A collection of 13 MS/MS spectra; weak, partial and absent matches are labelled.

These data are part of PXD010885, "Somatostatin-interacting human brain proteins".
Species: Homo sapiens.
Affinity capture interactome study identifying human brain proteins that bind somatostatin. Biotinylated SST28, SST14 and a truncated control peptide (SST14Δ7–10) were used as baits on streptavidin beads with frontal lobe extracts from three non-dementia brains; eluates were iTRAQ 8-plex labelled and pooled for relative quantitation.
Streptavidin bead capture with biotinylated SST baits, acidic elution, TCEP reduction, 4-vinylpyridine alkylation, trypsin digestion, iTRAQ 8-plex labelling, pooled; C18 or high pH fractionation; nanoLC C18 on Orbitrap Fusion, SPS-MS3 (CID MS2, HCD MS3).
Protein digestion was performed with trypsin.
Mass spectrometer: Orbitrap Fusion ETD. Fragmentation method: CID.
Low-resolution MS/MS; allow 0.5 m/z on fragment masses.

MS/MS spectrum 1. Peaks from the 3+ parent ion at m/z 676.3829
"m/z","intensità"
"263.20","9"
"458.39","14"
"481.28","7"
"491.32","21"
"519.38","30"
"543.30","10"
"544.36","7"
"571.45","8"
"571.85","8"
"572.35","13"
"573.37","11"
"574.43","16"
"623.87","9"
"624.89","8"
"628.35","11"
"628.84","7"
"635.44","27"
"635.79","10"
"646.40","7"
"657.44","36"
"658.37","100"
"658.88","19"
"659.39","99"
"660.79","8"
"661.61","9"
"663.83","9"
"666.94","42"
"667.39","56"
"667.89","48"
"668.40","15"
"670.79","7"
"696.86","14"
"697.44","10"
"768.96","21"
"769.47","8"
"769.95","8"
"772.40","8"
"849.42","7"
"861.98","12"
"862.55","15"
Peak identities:
635.44: y3 +PSK[+304.2054]
772.40: y4 +H
768.96: y12(2+)
491.32: b2 +[+304.2054]-AN[+0.9840]
849.42: b6
543.30: b8(2+) +HV
571.85: b9(2+) +G
628.35: b10(2+) +I
696.86: b11(2+) +H
670.79: precursor-18(3+)
Candidates, best first:
  [+304.2054]-AN[+0.9840]GTTVHVGIHPSK[+304.2054] (40%)

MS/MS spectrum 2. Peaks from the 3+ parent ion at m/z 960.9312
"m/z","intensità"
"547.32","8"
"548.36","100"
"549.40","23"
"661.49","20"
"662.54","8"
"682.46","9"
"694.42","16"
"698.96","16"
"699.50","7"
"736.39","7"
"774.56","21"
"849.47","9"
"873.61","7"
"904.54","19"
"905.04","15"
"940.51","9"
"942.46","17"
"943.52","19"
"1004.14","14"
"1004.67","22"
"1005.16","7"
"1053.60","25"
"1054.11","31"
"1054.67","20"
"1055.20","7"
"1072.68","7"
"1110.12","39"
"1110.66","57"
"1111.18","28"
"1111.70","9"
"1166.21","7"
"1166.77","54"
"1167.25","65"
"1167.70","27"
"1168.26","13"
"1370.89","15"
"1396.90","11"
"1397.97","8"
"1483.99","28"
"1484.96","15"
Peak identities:
548.36: y2 +PK[+304.2054]
661.49: y3 +L
774.56: y4 +L
873.61: y5 +V
1072.68: y7 +QA
1396.90: y10 +PNI
698.96: y10(2+)
1370.89: b12
1483.99: b13 +L
904.54: b16(2+) +PNI
1004.14: b18(2+) +QA
1054.11: b19(2+) +V
1110.66: b20(2+) +L
1166.77: b21(2+) +L
1166.21: y21-18(2+)
549.40: y2 isotope
662.54: y3 isotope
1397.97: y10 isotope
1484.96: b13 isotope
Candidates, best first:
  [+304.2054]-LLGGVTIAQGGVLPNIQAVLLPK[+304.2054] with an M+1 precursor (85%)
PTMs: an iTRAQ 8-plex tag on the N-terminus and an iTRAQ 8-plex tag on K23
Formula: C119[13C]14H231N33[15N]2O34
Explained intensity: 55%
Order not shown by the fragments: L1-V12, P14-I16, Q17-A18, P22-K23

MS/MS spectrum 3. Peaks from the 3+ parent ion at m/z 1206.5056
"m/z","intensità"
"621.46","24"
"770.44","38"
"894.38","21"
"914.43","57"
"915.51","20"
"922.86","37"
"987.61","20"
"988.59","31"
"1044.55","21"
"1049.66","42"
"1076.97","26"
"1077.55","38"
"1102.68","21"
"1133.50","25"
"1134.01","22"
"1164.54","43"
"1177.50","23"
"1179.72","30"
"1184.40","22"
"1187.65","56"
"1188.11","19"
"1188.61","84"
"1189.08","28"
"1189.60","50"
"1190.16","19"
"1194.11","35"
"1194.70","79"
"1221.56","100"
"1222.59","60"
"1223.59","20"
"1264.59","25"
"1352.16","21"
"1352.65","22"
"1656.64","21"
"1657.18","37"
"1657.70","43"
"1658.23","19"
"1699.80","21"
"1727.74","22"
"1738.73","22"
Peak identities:
770.44: y8
914.43: y10 +GS
1077.55: y11 +Y
1164.54: y12 +S
1221.56: y13 +G
894.38: y21(2+)
922.86: y22(2+) +G
1133.50: y27(2+)
1044.55: b9
1264.59: b11 +YG
987.61: b20(2+)
1352.16: b29(2+)
915.51: y10 isotope
1222.59: y13 isotope
Candidates, best first:
  [+304.2054]-GSYGSGGSSYGSGGGSYGSGGGGGGHGSYGSGSSSGGYR with an M+1 precursor (90%)
PTMs: an iTRAQ 8-plex tag on the N-terminus
Formula: C140[13C]7H210N47[15N]O60
Explained intensity: 39%
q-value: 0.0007
Order not shown by the fragments: G1-S9, Y10-G11, G13-Y17, S19-G20, G21-H26, G30-S31, G32-R39

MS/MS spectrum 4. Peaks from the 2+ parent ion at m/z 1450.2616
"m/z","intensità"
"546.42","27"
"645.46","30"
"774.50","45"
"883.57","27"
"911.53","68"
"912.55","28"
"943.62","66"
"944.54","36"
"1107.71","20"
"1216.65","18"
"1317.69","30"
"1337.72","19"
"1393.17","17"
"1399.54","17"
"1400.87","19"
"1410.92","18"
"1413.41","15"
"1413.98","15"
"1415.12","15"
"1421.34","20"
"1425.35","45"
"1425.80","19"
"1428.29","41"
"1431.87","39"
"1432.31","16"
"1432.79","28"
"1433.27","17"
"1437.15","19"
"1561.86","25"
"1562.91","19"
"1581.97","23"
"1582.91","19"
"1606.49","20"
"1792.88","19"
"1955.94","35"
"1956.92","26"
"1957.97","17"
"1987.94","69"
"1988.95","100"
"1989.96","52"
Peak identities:
943.62: y7
1216.65: y10 +GTD
1317.69: y11 +T
1561.86: y13 +MI
1987.94: y17
546.42: b2 +[+304.2054]-LQ
645.46: b3 +V
774.50: b4 +E
911.53: b5 +H
1107.71: b7 +PV
1337.72: b9 +TE
1581.97: b11 +MI
1955.94: b15
883.57: a5
912.55: b5 isotope
944.54: y7 isotope
1562.91: y13 isotope
1582.91: b11 isotope
1956.92: b15 isotope
1988.95: y17 isotope
Candidates, best first:
  [+304.2054]-LQVEHPVTEMITGTDLVEWQLR with an M+1 precursor (70%)
  [+304.2054]-LQVEHPVTEMITGTDLVEWQ[+0.9840]LR (15%)
A deamidated peptide is hard to tell from a heavier isotope of the unmodified one.

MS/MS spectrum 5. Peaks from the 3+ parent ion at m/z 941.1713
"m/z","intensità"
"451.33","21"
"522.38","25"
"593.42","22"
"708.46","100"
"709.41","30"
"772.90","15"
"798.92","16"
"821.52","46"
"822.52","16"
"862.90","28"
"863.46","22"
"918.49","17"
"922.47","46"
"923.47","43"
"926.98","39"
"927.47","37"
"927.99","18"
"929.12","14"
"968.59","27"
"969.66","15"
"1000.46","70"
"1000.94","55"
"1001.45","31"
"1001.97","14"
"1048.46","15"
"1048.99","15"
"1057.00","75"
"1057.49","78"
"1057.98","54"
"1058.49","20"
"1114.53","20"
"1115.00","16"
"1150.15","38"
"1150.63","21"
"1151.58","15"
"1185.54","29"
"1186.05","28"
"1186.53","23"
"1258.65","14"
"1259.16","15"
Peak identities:
451.33: y1 +K[+304.2054]
522.38: y2 +A
593.42: y3 +A
708.46: y4 +N[+0.9840]
821.52: y5 +I
968.59: y6 +F
926.98: y14(2+)
798.92: b12(2+)
863.46: b13(2+) +E
1000.94: b15(2+) +QF
1057.49: b16(2+) +I
1115.00: b17(2+) +N[+0.9840]
1150.63: b18(2+) +A
1186.05: b19(2+) +A
709.41: y4 isotope
822.52: y5 isotope
969.66: y6 isotope
Candidates, best first:
  [+304.2054]-LGEHN[+0.9840]IDVLEGNEQFIN[+0.9840]AAK[+304.2054] (50%)
  [+304.2054]-LGEHNIDVLEGNEQFIN[+0.9840]AAK[+304.2054] with an M+1 precursor (35%)

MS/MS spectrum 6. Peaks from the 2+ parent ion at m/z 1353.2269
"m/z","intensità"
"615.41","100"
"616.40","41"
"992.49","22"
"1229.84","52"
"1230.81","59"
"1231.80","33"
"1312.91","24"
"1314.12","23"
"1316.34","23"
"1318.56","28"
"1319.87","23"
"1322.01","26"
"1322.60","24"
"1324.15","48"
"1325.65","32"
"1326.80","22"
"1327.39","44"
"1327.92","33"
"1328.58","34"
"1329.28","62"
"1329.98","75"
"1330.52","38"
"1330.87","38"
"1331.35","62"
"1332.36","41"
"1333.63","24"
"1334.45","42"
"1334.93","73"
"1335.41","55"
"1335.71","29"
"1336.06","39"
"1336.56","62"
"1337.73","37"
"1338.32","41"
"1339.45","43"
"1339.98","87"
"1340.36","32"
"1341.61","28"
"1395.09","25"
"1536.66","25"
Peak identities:
992.49: b6
Candidates, best first:
  [+304.2054]-ADLEMQIESLTEELAYLK[+304.2054] with an M+1 precursor (45%)

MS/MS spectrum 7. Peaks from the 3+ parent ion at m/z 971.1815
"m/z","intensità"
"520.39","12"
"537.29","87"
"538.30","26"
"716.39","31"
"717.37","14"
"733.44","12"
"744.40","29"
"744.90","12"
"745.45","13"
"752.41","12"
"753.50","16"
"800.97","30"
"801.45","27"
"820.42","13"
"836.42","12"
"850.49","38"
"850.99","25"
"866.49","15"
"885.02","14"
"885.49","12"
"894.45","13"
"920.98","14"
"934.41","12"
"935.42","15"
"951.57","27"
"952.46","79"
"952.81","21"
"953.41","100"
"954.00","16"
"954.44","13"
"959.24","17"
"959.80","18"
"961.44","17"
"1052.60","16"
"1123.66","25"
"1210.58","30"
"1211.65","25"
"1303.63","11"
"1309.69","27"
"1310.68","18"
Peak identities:
733.44: y7
820.42: y8 +S
1052.60: y10 +TM
1210.58: y12 +SA
1309.69: y13 +V
744.40: b11(2+)
800.97: b12(2+) +L
850.49: b13(2+) +V
716.39: y7-17
885.02: b14-18(2+) or y17-18(2+)
894.45: y17(2+) or b14(2+)
951.57: y9 or b6
1123.66: y11 or b8
717.37: y7-17 isotope
1211.65: y12 isotope
1310.68: y13 isotope
Candidates, best first:
  [+304.2054]-LATPTYGDLNHLVSATMSGVTTSLR with an M+2 precursor (65%)
  [+304.2054]-LATPTYGDLN[+0.9840]HLVSATMSGVTTSLR with an M+1 precursor (25%)
A deamidated peptide is hard to tell from a heavier isotope of the unmodified one.

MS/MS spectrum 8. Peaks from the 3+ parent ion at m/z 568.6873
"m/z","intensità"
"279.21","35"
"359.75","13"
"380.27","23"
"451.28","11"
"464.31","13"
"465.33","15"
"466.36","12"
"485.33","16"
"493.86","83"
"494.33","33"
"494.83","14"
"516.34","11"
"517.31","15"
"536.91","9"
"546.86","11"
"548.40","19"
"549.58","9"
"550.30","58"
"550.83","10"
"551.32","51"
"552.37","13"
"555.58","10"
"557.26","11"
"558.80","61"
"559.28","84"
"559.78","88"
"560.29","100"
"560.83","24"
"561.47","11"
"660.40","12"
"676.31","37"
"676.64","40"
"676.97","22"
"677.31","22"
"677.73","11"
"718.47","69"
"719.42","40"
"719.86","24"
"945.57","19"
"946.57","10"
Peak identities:
718.47: y6
359.75: y6(2+)
945.57: y8 +NI
660.40: b3 +K[+304.2054]QV
380.27: b4(2+) +V
493.86: b6(2+) +NI
516.34: y4-18
517.31: y4-17
719.42: y6 isotope
946.57: y8 isotope
Candidates, best first:
  K[+304.2054]QVVNIPSFIVR (45%)

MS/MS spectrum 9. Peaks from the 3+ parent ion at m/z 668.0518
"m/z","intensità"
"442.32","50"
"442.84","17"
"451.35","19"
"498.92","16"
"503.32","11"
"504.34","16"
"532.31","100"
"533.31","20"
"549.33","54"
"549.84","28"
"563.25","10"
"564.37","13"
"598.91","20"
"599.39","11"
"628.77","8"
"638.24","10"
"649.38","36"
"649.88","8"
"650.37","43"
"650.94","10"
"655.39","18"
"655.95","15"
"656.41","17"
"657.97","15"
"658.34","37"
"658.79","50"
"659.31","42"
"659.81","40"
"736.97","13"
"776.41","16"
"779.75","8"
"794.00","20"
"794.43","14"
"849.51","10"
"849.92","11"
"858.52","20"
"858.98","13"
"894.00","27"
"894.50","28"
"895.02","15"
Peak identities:
451.35: y1 +K[+304.2054]
442.32: y2(2+) +K[+304.2054]
549.33: y4(2+) +TI
736.97: y7(2+) +EFV
794.00: y8(2+) +N
858.52: y9(2+) +E
894.00: y10(2+) +A
659.31: b6
776.41: b11(2+)
Candidates, best first:
  TNAENEFVTIK[+304.2054]K[+304.2054] (99%)
PTMs: an iTRAQ 8-plex tag on K11 and an iTRAQ 8-plex tag on K12
Formula: C75[13C]14H148N22[15N]2O27
Explained intensity: 28%
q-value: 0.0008
Order not shown by the fragments: T1-N2, F7-V8, T9-I10

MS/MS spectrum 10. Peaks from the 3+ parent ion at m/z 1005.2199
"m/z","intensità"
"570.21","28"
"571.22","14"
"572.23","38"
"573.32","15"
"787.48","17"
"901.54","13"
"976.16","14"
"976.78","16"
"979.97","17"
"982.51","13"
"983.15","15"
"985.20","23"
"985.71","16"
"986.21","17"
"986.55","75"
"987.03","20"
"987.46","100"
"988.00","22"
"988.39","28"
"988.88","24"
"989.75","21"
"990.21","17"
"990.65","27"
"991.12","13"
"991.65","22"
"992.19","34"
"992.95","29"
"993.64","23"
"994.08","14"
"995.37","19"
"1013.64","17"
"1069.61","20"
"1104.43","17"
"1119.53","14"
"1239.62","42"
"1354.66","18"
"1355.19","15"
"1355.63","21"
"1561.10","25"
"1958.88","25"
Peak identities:
1069.61: y16(2+)
987.03: b13-18(2+)
Candidates, best first:
  [+304.2054]-NLDLDSIIAEVK[+304.2054]AQYEEIANR with an M+1 precursor (55%)

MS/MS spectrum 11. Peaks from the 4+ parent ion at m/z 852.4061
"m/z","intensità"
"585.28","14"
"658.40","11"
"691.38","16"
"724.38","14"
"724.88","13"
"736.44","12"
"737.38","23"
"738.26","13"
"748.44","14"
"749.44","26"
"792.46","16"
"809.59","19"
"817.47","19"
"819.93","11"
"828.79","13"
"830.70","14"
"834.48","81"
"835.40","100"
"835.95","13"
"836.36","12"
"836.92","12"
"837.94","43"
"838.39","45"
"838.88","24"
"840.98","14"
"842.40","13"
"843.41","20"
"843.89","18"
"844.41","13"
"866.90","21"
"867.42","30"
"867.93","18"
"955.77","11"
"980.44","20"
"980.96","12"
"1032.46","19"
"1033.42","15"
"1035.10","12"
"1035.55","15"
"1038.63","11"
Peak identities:
658.40: y5
1032.46: y9
838.39: y15(2+)
980.44: y18(2+) +GID
724.38: b9(2+)
809.59: b11(2+) +GI
749.44: b3-18
1033.42: y9 isotope
Candidates, best first:
  [+304.2054]-FWEVISDEHGIDPTGSYHGDSDLQLER (90%)
PTMs: an iTRAQ 8-plex tag on the N-terminus
Formula: C143[13C]7H220N39[15N]O51
Explained intensity: 20%
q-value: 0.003
Order not shown by the fragments: F1-H9, G10-I11, P13-H18, G19-D22, L23-R27

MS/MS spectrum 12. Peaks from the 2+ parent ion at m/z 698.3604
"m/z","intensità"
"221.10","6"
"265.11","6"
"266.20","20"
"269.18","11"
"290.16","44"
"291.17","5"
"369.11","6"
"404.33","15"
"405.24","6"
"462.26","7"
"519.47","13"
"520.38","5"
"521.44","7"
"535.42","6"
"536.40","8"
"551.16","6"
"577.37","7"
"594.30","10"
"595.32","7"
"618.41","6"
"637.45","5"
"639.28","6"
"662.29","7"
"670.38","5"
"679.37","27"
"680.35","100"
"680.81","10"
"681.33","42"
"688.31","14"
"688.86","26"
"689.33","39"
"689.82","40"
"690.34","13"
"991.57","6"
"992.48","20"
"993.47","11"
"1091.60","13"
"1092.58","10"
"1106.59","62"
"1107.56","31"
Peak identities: none made
Candidates, best first: none found

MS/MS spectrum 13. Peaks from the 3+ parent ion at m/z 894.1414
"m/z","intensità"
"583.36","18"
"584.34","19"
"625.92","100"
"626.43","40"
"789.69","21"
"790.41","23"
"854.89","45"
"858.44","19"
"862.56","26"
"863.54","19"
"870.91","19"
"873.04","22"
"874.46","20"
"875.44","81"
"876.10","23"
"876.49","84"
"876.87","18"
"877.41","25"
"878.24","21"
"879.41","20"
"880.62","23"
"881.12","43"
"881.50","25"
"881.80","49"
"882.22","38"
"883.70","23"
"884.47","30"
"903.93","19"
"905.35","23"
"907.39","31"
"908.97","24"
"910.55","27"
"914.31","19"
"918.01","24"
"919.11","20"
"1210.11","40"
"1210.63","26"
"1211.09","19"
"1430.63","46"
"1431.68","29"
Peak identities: none made
Candidates, best first: no reliable match